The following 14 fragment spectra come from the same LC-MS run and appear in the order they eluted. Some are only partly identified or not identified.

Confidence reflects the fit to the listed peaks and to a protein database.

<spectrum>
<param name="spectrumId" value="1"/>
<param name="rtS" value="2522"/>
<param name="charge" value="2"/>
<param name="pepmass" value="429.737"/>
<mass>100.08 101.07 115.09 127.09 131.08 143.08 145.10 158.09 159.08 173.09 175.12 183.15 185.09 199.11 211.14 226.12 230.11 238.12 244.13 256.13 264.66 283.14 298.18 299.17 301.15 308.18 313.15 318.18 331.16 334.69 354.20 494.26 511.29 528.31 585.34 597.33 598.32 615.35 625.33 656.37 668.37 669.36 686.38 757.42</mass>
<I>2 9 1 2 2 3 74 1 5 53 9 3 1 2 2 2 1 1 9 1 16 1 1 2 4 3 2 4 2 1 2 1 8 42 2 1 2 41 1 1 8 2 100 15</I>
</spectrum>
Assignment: TAASPIE[Methyl]R (90%)
Fragment annotation: 115.09 is int. AA-CO; 131.08 is int. AS-CO; 143.08 is int. AA; 145.10 is a2+; 158.09 is y1-NH3+; 159.08 is int. AS; 173.09 is b2+; 175.12 is y1+; 183.15 is int. PI-CO; 185.09 is int. SP; 211.14 is int. PI; 226.12 is b3-H2O+; 230.11 is int. AAS; 238.12 is int. ASP-H2O; 244.13 is b3+; 256.13 is int. ASP; 264.66 is y4++; 298.18 is int. SPI; 299.17 is y5-H2O++; 301.15 is y2-NH3+; 308.18 is y5++; 313.15 is b4-H2O+; 318.18 is y2+; 331.16 is b4+; 334.69 is y6-H2O++; 354.20 is int. PIE[Methyl]; 511.29 is y4-NH3+; 528.31 is y4+; 597.33 is y5-H2O+; 598.32 is y5-NH3+; 615.35 is y5+; 668.37 is y6-H2O+; 669.36 is y6-NH3+; 686.38 is y6+; 757.42 is y7+

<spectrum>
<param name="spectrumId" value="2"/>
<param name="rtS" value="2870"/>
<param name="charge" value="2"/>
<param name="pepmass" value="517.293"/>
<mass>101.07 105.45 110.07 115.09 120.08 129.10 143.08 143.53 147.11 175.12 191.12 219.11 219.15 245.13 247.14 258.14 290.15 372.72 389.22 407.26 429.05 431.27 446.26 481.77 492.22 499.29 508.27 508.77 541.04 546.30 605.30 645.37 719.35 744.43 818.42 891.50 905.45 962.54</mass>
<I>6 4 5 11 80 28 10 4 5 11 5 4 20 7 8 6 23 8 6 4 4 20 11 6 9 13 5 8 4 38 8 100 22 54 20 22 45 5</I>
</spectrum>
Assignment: AAFVVDK[Carbamidomethyl]AR (75%); alternatively something else (25%)
Fragment annotation: 115.09 is a2+; 120.08 is Imm-F; 143.08 is b2+; 175.12 is y1+; 191.12 is int. AF-CO; 219.11 is int. AF; 219.15 is int. FV-CO; 247.14 is int. FV; 290.15 is b3+; 372.72 is y6++; 389.22 is b4+; 431.27 is y3+; 446.26 is y7++; 481.77 is y8++; 499.29 is int. VVDK[Carbamidomethyl]; 546.30 is y4+; 645.37 is y5+; 744.43 is y6+; 891.50 is y7+; 962.54 is y8+

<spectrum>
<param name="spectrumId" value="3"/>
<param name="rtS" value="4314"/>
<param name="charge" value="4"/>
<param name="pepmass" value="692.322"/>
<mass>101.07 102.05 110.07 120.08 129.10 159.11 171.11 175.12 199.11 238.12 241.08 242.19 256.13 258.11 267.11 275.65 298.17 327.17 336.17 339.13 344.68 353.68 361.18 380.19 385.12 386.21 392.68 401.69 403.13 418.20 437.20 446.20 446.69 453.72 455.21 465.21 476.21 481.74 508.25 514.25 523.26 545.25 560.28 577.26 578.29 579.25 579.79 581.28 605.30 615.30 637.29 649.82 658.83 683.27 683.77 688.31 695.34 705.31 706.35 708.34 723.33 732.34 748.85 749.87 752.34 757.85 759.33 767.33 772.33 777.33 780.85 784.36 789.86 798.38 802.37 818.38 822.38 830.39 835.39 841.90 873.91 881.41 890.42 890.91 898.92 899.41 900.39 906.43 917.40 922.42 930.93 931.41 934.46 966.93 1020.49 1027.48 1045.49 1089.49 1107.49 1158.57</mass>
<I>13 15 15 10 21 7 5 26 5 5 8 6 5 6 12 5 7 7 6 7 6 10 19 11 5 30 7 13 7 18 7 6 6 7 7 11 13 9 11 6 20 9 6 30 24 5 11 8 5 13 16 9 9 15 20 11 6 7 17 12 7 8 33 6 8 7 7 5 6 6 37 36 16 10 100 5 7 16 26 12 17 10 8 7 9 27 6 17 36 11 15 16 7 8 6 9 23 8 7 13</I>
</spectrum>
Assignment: TPHEIQEANSVD[Dehydrated]M[Oxidation]SALKDPQTDADR (65%); alternatively TPHEIQEANSVDM[Oxidation]S[Dehydrated]ALKDPQTDADR (15%); alternatively TPHEIQEANS[Dehydrated]VDM[Oxidation]SALKDPQTDADR (5%)
The doubt is over which residue is modified.
Fragment annotation (top candidate): 101.07 is Imm-Q; 102.05 is Imm-E; 110.07 is Imm-H; 171.11 is a2+; 175.12 is y1+; 199.11 is b2+; 242.19 is int. LK; 258.11 is int. QE; 267.11 is int. HE; 327.17 is int. PQT; 336.17 is b3+; 353.68 is b6++; 361.18 is y3+; 380.19 is int. HEI; 392.68 is y7-H2O++; 401.69 is y7++; 403.13 is int. D[Dehydrated]M[Oxidation]SA; 418.20 is b7++; 453.72 is b8++; 465.21 is b4+; 476.21 is y4+; 508.25 is int. HEIQ; 514.25 is y9-H2O++; 545.25 is b10-H2O++; 560.28 is b5-H2O+; 577.26 is y5+; 578.29 is b5+; 579.79 is y10++; 605.30 is int. PHEIQ; 615.30 is y11++; 649.82 is y12-H2O++; 658.83 is y12++; 705.31 is y6+; 706.35 is b6+; 723.33 is y13-H2O++; 732.34 is y13++; 748.85 is y14-CH4SO++; 772.33 is y14-NH3++; 780.85 is y14++; 784.36 is y7-H2O+; 798.38 is y15-CH4SO++; 802.37 is y7+; 818.38 is b7-NH3+; 830.39 is y15++; 835.39 is b7+; 841.90 is y16-CH4SO++; 873.91 is y16++; 898.92 is y17-CH4SO++; 906.43 is b8+; 917.40 is y8+; 922.42 is y17-NH3++; 930.93 is y17++; 1020.49 is b9+; 1027.48 is y9-H2O+; 1045.49 is y9+; 1089.49 is b10-H2O+; 1107.49 is b10+; 1158.57 is y10+

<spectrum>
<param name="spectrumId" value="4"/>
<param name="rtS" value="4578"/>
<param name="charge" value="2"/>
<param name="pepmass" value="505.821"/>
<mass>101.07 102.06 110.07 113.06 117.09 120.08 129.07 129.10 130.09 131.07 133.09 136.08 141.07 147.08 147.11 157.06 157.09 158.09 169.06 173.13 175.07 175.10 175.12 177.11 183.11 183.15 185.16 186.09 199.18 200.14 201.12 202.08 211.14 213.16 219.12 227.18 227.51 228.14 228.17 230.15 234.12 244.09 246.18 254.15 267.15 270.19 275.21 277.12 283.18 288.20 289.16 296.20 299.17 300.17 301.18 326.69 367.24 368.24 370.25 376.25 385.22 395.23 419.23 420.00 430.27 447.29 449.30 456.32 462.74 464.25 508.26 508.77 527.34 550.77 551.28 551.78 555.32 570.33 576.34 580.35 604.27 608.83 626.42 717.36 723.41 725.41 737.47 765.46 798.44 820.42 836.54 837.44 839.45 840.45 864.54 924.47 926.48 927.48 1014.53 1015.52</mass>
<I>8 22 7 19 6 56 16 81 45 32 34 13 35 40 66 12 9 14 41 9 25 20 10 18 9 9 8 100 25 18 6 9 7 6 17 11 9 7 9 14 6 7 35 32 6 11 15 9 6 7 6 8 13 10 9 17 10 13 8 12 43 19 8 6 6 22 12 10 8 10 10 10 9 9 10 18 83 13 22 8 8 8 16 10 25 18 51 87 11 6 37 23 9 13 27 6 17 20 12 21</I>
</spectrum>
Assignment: RLN[Deamidated]GLPIVK (90%)
Fragment annotation: 129.10 is y1-H2O+; 130.09 is y1-NH3+; 147.11 is y1+; 228.17 is y2-H2O+; 246.18 is y2+; 270.19 is b2+; 326.69 is b6++; 385.22 is b3+; 456.32 is y4+; 527.34 is a5+; 555.32 is b5+; 626.42 is y6+; 737.47 is a7+; 765.46 is b7+

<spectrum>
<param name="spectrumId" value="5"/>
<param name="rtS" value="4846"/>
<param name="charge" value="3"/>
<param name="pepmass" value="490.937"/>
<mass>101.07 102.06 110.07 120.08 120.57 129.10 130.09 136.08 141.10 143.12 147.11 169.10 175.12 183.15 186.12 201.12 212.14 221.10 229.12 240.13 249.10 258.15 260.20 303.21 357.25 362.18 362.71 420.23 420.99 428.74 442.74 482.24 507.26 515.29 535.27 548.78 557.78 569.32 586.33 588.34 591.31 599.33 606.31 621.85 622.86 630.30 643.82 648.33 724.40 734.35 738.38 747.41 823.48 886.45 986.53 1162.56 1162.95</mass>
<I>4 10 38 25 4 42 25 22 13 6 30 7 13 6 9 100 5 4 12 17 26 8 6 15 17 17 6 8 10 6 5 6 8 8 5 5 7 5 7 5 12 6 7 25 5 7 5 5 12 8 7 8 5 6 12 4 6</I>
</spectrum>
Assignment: DIAK[Carbamidomethyl]YVHETPLK (90%)
Fragment annotation: 102.06 is Imm-E; 110.07 is Imm-H; 129.10 is y1-H2O+; 130.09 is y1-NH3+; 136.08 is Imm-Y; 147.11 is y1+; 201.12 is a2+; 229.12 is b2+; 260.20 is y2+; 357.25 is y3+; 362.71 is y6++; 420.23 is int. AK[Carbamidomethyl]Y; 442.74 is b7++; 507.26 is b8++; 548.78 is b9-H2O++; 557.78 is b9++; 569.32 is y5-H2O+; 586.33 is y9++; 606.31 is b10++; 621.85 is y10++; 648.33 is b5+; 724.40 is y6+; 747.41 is b6+; 823.48 is y7+; 986.53 is y8+

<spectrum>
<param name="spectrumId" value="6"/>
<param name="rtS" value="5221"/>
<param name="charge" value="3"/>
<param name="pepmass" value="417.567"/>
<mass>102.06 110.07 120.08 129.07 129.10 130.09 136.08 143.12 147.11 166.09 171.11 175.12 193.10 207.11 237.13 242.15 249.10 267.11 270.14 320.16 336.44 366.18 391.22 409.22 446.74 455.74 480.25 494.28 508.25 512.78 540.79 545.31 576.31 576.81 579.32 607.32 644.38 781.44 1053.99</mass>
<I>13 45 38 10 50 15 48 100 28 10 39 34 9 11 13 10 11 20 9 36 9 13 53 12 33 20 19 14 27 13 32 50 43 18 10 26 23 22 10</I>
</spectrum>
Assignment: VAGIEHVKPPGF (99%)
Fragment annotation: 102.06 is Imm-E; 110.07 is Imm-H; 120.08 is Imm-F; 129.07 is int. AG; 143.12 is a2+; 166.09 is y1+; 171.11 is b2+; 237.13 is int. HV; 242.15 is int. AGI; 249.10 is int. EH-H2O; 267.11 is int. EH; 320.16 is y3+; 366.18 is int. EHV; 391.22 is y7++; 446.74 is y8-H2O++; 455.74 is y8++; 540.79 is y10++; 545.31 is y5+; 576.31 is y11++; 607.32 is b6+; 644.38 is y6+; 781.44 is y7+

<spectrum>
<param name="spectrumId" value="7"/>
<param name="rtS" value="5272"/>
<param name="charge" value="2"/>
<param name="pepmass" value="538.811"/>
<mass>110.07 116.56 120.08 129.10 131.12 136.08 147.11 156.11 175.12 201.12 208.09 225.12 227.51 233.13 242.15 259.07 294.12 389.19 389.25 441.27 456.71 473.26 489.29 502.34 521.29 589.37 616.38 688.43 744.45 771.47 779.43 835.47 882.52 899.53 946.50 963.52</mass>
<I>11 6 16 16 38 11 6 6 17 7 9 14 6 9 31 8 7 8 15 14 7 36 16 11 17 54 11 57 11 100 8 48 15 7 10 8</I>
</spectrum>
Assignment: LQM[Oxidation]VSLTLR (99%)
Fragment annotation: 175.12 is y1+; 201.12 is int. SL; 225.12 is b2-NH3+; 242.15 is b2+; 389.19 is b3+; 389.25 is y3+; 473.26 is y8-H2O++; 502.34 is y4+; 589.37 is y5+; 688.43 is y6+; 771.47 is y7-CH4SO+; 835.47 is y7+; 899.53 is y8-CH4SO+; 946.50 is y8-NH3+; 963.52 is y8+

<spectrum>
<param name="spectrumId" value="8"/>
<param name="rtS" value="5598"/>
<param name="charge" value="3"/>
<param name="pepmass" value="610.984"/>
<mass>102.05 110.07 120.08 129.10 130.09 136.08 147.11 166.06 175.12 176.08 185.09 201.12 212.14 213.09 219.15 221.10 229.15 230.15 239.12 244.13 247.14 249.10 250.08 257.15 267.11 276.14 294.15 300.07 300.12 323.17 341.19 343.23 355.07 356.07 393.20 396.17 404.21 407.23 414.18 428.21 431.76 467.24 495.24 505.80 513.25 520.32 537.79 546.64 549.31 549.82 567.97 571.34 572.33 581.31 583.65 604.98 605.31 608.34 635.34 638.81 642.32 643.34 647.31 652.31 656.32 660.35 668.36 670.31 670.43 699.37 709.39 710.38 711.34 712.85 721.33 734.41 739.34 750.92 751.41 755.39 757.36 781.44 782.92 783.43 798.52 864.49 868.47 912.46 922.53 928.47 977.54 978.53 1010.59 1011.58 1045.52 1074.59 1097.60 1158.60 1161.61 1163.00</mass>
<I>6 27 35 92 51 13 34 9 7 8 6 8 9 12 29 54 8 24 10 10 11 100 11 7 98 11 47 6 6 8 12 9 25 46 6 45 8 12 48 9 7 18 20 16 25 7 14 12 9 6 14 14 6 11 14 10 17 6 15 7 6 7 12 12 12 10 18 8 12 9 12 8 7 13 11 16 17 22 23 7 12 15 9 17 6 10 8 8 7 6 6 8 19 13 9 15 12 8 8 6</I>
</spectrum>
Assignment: no peptide assigned

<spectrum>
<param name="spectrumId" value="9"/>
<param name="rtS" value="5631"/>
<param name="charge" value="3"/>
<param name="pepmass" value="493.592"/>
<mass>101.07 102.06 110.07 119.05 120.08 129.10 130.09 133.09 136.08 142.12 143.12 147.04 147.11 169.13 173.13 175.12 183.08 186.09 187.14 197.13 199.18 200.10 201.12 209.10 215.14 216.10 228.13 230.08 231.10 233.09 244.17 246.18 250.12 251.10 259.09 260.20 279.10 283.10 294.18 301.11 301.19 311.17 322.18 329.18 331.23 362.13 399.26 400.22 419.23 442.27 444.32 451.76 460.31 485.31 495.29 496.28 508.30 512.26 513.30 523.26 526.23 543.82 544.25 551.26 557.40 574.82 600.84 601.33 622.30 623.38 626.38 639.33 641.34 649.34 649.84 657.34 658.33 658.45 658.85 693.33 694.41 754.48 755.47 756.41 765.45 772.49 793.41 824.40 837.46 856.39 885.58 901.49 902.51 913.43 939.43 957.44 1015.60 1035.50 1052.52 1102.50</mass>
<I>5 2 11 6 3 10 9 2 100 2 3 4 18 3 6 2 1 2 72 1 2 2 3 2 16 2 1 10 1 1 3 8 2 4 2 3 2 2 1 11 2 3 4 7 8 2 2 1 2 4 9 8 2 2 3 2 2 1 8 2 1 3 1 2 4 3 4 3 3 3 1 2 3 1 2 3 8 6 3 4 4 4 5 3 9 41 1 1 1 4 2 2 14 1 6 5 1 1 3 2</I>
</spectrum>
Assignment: YN[Deamidated]NAIHAAYTIVK (95%)
Fragment annotation: 110.07 is Imm-H; 129.10 is y1-H2O+; 130.09 is y1-NH3+; 136.08 is Imm-Y; 147.11 is y1+; 246.18 is y2+; 251.10 is a2+; 279.10 is b2+; 301.11 is int. N[Deamidated]NA; 451.76 is y8++; 460.31 is y4+; 508.30 is y9++; 543.82 is y10++; 600.84 is y11++; 623.38 is y5+; 649.84 is y12-NH3++; 694.41 is y6+; 765.45 is y7+; 856.39 is b8+; 902.51 is y8+; 1015.60 is y9+; 1102.50 is b10-H2O+

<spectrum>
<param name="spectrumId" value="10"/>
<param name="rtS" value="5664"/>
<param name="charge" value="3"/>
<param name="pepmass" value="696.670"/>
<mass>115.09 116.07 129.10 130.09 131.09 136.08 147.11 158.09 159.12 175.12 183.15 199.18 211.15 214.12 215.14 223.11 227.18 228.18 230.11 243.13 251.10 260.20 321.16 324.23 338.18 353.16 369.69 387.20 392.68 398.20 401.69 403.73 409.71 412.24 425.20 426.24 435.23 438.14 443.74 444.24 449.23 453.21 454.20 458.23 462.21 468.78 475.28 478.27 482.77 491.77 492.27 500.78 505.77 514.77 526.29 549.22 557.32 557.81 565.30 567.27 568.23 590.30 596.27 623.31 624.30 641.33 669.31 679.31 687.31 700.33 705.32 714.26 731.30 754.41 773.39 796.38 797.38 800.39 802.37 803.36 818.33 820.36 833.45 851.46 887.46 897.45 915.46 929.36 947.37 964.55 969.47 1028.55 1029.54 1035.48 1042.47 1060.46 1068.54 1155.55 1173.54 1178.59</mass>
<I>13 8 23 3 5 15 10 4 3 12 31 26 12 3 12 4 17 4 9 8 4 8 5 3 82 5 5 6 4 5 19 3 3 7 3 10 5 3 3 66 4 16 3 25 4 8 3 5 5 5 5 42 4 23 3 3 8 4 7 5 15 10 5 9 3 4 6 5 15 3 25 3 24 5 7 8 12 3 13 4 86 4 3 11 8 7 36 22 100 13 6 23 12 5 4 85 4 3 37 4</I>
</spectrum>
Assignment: KGTM[Oxidation]K[Formyl]DPIIIESYDDYR (50%); alternatively [Formyl]-KGTM[Oxidation]KDPIIIESYDDYR (15%); alternatively K[Formyl]GTM[Oxidation]KDPIIIESYDDYR (15%); alternatively something else (20%)
The doubt is over which residue is modified.
Fragment annotation (top candidate): 136.08 is Imm-Y; 158.09 is y1-NH3+; 175.12 is y1+; 183.15 is int. PI-CO; 199.18 is int. II-CO; 211.15 is int. PI; 215.14 is int. IE-CO; 223.11 is int. SY-CO; 227.18 is int. II; 243.13 is int. IE; 251.10 is int. SY; 321.16 is y2-NH3+; 338.18 is y2+; 353.16 is b6++; 392.68 is b7-H2O++; 401.69 is b7++; 449.23 is b8-H2O++; 453.21 is y3+; 458.23 is b8++; 505.77 is b9-H2O++; 514.77 is b9++; 526.29 is b5-CH4SO+; 568.23 is y4+; 590.30 is b5+; 641.33 is b6-CH4SO+; 687.31 is b6-H2O+; 705.32 is b6+; 714.26 is y5-NH3+; 731.30 is y5+; 802.37 is b7+; 818.33 is y6+; 851.46 is b8-CH4SO+; 887.46 is a8+; 897.45 is b8-H2O+; 915.46 is b8+; 929.36 is y7-H2O+; 947.37 is y7+; 1028.55 is b9+; 1060.46 is y8+; 1173.54 is y9+

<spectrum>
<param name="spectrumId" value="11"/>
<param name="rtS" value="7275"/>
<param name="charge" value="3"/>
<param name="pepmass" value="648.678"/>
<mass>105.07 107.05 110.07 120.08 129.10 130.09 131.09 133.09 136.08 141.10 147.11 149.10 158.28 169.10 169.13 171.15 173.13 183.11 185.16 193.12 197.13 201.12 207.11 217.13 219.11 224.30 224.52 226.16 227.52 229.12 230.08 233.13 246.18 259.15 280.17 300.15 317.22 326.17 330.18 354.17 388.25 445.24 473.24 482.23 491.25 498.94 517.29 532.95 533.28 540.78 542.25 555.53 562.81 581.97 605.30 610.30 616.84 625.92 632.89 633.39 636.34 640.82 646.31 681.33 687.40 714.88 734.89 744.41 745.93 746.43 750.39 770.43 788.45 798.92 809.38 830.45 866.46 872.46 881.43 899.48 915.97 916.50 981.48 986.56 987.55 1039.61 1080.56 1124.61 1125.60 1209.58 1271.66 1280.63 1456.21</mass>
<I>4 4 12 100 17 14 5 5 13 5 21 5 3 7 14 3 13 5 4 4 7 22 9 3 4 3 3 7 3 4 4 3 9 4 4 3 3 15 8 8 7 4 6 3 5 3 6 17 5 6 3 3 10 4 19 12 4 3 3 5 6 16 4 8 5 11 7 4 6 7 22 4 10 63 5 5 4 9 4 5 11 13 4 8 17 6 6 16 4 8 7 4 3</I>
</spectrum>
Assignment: not identified

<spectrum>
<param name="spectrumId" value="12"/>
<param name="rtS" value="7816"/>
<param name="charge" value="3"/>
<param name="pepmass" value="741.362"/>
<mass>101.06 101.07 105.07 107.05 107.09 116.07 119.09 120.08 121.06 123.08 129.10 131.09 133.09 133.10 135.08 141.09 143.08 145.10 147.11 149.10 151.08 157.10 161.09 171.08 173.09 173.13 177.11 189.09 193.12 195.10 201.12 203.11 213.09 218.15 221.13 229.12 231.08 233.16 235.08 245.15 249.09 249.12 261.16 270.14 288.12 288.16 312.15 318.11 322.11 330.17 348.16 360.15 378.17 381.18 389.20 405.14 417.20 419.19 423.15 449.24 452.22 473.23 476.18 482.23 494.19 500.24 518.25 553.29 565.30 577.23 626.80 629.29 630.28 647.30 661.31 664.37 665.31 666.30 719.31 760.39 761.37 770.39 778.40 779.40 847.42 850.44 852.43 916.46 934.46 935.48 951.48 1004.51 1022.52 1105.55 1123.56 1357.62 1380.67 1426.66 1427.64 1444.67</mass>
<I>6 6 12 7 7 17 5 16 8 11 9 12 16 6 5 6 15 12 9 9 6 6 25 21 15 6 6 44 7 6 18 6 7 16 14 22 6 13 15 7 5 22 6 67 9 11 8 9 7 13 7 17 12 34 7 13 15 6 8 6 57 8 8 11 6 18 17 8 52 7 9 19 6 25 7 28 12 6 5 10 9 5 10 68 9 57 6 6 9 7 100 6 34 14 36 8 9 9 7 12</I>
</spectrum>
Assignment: STVETFISSM[Oxidation]TATADVLAM[Dioxidation]AK (90%)
Fragment annotation: 120.08 is Imm-F; 129.10 is y1-H2O+; 145.10 is int. TA-CO; 147.11 is y1+; 161.09 is a2+; 171.08 is b2-H2O+; 173.09 is int. TA; 189.09 is b2+; 201.12 is y2-NH3+; 218.15 is y2+; 221.13 is int. TF-CO; 229.12 is int. VE; 231.08 is int. M[Oxidation]T-H2O; 233.16 is int. FI-CO; 235.08 is int. SM[Oxidation]; 249.09 is int. M[Oxidation]T; 249.12 is int. TF; 261.16 is int. FI; 270.14 is b3-H2O+; 288.12 is int. TAD; 288.16 is b3+; 312.15 is int. TVE-H2O; 322.11 is int. SSM[Oxidation]; 330.17 is int. TVE; 360.15 is int. ETF-H2O; 378.17 is int. ETF; 381.18 is y3+; 389.20 is a4+; 417.20 is b4+; 419.19 is int. LAM[Dioxidation]A; 423.15 is int. SSM[Oxidation]T; 452.22 is y4+; 500.24 is b5-H2O+; 518.25 is b5+; 565.30 is y5+; 626.80 is y12-H2O++; 647.30 is b6-H2O+; 664.37 is y6+; 665.31 is b6+; 760.39 is b7-H2O+; 778.40 is b7+; 779.40 is y7+; 847.42 is b8-H2O+; 850.44 is y8+; 934.46 is b9-H2O+; 951.48 is y9+; 1004.51 is y10-H2O+; 1022.52 is y10+; 1105.55 is y11-H2O+; 1123.56 is y11+; 1357.62 is y13+; 1380.67 is y14-CH4SO+; 1426.66 is y14-H2O+; 1427.64 is y14-NH3+; 1444.67 is y14+

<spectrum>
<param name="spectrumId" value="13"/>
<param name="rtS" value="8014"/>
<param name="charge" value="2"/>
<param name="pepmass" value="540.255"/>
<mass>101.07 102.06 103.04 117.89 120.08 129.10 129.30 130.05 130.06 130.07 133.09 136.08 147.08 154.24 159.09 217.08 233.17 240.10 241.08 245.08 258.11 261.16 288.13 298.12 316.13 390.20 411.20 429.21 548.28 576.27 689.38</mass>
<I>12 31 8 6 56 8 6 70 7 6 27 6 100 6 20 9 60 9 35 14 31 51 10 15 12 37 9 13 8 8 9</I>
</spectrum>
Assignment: EPEISDFNK as its M+1 isotope (25%); alternatively something else (75%)
Fragment annotation: 102.06 is a1+; 120.08 is Imm-F; 129.10 is y1-H2O+; 261.16 is y2+

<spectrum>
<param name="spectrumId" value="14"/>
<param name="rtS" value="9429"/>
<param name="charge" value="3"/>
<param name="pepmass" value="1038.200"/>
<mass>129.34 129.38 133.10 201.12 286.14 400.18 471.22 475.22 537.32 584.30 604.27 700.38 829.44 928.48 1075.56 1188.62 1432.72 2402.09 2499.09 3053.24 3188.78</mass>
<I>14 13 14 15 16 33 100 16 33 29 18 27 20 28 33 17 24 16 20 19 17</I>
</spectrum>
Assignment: [Formyl]-SIGNALLIELNDGTQLDEIFVEYPVGHK (40%); alternatively something else (60%)
Fragment annotation: 201.12 is a2+; 286.14 is b3+; 400.18 is b4+; 471.22 is b5+; 537.32 is y5+; 584.30 is b6+; 700.38 is y6+; 928.48 is y8+; 1075.56 is y9+; 1188.62 is y10+; 1432.72 is y12+

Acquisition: Derived from Saccharomyces cerevisiae. The sample: material: mitochondria. The sample was digested using trypsin. Tandem mass spectra were obtained on Orbitrap Exploris 480.